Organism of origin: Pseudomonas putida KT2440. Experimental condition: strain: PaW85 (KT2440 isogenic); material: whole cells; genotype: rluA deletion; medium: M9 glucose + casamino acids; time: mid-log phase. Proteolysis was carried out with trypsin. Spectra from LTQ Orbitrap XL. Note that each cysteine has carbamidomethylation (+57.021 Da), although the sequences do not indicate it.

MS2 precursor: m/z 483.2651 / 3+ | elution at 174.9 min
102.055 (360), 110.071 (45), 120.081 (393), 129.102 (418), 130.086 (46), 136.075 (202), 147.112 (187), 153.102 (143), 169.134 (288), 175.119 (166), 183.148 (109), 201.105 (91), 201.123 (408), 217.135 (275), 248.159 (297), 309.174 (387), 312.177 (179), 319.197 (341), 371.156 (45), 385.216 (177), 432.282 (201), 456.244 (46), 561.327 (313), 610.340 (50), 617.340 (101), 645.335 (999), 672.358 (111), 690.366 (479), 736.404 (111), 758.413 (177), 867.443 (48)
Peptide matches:
- DLRPYLEELATK (confidence 99%)
Modifications: none | Monoisotopic mass: 1446.7718 Da | Explained intensity: 68% | Cleavages seen: 9 of 11 | Organism: Pseudomonas putida | Precursor neutral mass: 1446.773 Da
Peaks accounted for:
y1	147.112
y2	248.159
y3	319.197
y4	432.282
y5	561.327
y6	690.366
y10^2	610.340
b3	385.216
b5	645.335
b6	758.413
y1-H2O	129.102
y1-NH3	130.086
y6-H2O	672.358
a2	201.123
a5	617.340
immonium E	102.055
immonium Y	136.075